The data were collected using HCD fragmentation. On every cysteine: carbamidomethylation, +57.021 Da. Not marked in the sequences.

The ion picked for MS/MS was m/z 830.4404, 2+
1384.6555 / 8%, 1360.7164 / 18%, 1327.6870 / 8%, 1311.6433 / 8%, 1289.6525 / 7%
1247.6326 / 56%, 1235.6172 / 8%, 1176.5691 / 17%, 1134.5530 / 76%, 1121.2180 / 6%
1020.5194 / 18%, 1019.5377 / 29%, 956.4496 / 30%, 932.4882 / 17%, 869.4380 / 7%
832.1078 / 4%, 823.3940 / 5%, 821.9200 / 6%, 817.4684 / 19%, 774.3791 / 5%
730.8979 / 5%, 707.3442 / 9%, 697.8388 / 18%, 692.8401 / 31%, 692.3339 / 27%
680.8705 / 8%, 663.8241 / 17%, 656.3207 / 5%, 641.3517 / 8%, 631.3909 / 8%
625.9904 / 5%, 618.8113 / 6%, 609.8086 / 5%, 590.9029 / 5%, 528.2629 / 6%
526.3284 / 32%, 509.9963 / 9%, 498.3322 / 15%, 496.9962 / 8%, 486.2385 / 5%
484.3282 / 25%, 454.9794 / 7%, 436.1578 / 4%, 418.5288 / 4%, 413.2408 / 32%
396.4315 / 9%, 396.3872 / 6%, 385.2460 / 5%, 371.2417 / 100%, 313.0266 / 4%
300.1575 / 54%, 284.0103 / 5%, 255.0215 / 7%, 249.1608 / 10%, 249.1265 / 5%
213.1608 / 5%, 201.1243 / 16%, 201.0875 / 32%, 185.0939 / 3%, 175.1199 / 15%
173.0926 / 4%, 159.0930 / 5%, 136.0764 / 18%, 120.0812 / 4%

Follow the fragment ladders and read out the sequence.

Precursor (2+) at m/z 830.4404: neutral mass 1658.866 Da.

y ions read from the C-terminal end; the starting point is water plus a proton (19.018):
y1 175.1199: +156.1021 = R
y3 371.2417: +196.1218 = a gap consistent with P + V
y4 484.3282: +113.0865 = L/I
y5 631.3909: +147.0627 = F
y? 817.4684: +186.0775 = a gap consistent with W, or A + D, or E + G
y? 932.4882: +115.0198 = D
y? 1134.5530: +202.0648 = a gap consistent with A + M, or D + S
y? 1247.6326: +113.0796 = L/I
y? 1360.7164: +113.0838 = L/I
MH+ minus the last y ion: 299.16 = a gap consistent with L/I + W

b ions, from the N-terminus, starting at a proton (1.007):
b2 201.0875: +200.0802 = a gap consistent with A + E
b3 300.1575: +99.0700 = V
b4 413.2408: +113.0833 = L/I
b5 526.3284: +113.0876 = L/I
b6 641.3517: +115.0233 = D

From b 641.3517, y 932.4882 and the neutral mass: 87.04 = S

From these steps alone: (200.0802 Da)VLLDSD(186.0775 Da)FL(196.1218 Da)R. Mass does not tell L from I, so L stands for either.

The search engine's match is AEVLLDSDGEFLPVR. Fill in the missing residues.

200.0802 = AE (calculated 200.080)
186.0775 = GE (calculated 186.064)
196.1218 = PV (calculated 196.121)
The peptide's calculated mass is 1658.852 Da.

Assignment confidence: 99%
Fragment ions:
mz,ion
120.0812,imm(F)
173.0926,a2
175.1199,y1
201.0875,b2
213.1608,int(VL)
300.1575,b3
371.2417,y3
385.2460,a4
413.2408,b4
484.3282,y4
498.3322,a5
526.3284,b5
631.3909,y5
641.3517,b6
680.8705,y12^2+
817.4684,y7
821.9200,precursor-NH3^2+
932.4882,y8
1134.5530,y10
1247.6326,y11
1360.7164,y12